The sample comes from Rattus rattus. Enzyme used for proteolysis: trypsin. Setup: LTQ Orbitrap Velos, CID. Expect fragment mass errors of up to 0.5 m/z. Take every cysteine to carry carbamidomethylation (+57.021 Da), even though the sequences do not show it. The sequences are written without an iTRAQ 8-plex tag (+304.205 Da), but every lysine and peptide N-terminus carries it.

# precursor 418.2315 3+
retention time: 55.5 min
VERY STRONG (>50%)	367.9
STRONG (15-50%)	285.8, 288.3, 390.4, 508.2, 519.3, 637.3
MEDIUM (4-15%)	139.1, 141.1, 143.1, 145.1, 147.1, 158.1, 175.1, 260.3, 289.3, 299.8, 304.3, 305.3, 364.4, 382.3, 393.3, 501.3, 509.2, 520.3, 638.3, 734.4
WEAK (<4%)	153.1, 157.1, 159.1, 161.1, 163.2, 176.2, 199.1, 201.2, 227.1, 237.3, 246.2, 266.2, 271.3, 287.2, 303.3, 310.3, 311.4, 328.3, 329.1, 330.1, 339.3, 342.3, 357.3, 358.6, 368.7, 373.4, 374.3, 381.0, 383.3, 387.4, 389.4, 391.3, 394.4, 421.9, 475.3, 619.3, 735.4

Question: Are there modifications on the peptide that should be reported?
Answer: Nope.

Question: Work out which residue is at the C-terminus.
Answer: R = arginine.

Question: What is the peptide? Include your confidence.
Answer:
- LTPEDFAR 99%

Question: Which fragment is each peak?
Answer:
175.1: y1
246.2: y2
393.3: y3
508.2: y4
637.3: y5
734.4: y6
367.9: y6(2+)
519.3: b2
373.4: b4(2+)
158.1: y1-NH3
619.3: y5-H2O
501.3: b2-H2O
390.4: a1
394.4: y3 13C
509.2: y4 13C
520.3: b2 13C
638.3: y5 13C
735.4: y6 13C

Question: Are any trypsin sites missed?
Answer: No missed cleavages.

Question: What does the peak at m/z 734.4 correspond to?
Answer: What appears at m/z 734.4 is y6, namely the last 6 residues (PEDFAR), charge 1+.